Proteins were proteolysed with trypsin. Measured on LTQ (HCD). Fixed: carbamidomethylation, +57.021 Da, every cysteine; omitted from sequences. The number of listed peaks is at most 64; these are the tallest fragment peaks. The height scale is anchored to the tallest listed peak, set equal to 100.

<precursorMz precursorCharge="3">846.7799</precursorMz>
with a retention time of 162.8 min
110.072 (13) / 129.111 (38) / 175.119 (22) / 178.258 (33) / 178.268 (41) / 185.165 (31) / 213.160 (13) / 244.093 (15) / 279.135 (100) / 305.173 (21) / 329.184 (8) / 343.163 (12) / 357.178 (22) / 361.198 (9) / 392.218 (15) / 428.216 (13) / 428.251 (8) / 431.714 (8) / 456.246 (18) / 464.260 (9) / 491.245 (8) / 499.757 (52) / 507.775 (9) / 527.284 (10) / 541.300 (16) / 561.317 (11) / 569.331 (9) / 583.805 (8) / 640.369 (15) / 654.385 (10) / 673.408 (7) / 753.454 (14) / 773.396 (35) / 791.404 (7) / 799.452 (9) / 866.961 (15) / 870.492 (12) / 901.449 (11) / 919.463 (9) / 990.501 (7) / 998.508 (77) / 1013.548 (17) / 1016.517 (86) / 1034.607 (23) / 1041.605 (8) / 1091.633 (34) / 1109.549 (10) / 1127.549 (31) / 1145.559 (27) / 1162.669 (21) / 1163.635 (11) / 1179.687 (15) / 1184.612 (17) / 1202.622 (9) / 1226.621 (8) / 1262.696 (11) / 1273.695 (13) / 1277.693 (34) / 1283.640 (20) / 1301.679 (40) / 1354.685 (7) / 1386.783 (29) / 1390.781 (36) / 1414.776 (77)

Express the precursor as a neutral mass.
Computed: 2537.318 Da. Method: (m/z − 1.00728) × 3.

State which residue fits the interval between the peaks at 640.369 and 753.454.
Observed 113.085, residue mass 113.084, matched to leucine or isoleucine (L/I).

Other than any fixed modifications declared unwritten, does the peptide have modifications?
No, there is none to report.

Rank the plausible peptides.
VLDGAIALLDANAGVEPQTETVWR [almost certain]

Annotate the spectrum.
{"1016.517": "y8", "998.508": "y8-H2O", "499.757": "y8-H2O 2+", "773.396": "y6-H2O", "185.165": "a2", "1127.549": "y9-H2O", "1145.559": "y9", "175.119": "y1", "357.178": "internal-LDGA", "1283.640": "y11-H2O", "456.246": "b5", "640.369": "b7", "244.093": "internal-DGA", "753.454": "b8", "213.160": "b2", "901.449": "y7-H2O", "561.317": "y4", "361.198": "y2", "569.331": "b6", "919.463": "y7", "1226.621": "y10-H2O", "428.251": "a5", "791.404": "y6", "1354.685": "y12-H2O"}